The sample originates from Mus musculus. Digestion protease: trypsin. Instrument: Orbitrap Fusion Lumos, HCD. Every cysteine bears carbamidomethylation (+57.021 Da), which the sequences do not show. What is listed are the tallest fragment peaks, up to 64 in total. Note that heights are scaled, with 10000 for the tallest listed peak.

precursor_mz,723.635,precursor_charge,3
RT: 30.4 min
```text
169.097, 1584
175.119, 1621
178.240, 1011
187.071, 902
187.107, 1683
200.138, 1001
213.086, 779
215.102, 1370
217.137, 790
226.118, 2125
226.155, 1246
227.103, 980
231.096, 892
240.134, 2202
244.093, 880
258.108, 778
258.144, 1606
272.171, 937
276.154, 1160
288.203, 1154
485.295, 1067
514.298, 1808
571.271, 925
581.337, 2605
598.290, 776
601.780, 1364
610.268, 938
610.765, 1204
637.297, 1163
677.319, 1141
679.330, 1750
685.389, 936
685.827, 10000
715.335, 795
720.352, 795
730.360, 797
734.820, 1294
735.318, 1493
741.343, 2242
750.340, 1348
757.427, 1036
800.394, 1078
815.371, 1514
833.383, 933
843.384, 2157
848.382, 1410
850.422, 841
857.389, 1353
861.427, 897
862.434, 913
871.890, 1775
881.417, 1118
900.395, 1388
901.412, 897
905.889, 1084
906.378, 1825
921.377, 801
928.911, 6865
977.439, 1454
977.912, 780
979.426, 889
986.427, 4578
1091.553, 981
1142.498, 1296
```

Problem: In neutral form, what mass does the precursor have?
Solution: The value is 2167.883 Da, the product of (m/z − 1.00728) and 3.

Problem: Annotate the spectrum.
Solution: 169.097 is internal PA, 175.119 is y1, 187.071 is internal GE, 187.107 is a2, 215.102 is b2, 226.118 is internal PAG, 227.103 is internal EP, 244.093 is internal GGE, 258.108 is internal AEG, 485.295 is y4, 601.780 is y11-H3PO4 2+, 637.297 is y12-H3PO4 2+, 685.827 is y13-H3PO4 2+, 734.820 is y13 2+, 735.318 is y13 2+ isotope, 750.340 is y14-H3PO4 2+, 800.394 is y7, 843.384 is y16-H3PO4 2+, 871.890 is y17-H3PO4 2+, 900.395 is y18-H3PO4 2+, 928.911 is y19-H3PO4 2+, 977.912 is y19 2+, 986.427 is y20-H3PO4 2+

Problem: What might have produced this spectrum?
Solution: VDGGGGEEPAGS(ph)FEDAEGPRR
Posterior probability: 99%
Other contenders: none in contention

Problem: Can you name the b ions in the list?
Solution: b2.

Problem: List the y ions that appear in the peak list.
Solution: y1, y4, y7, y13 and y19.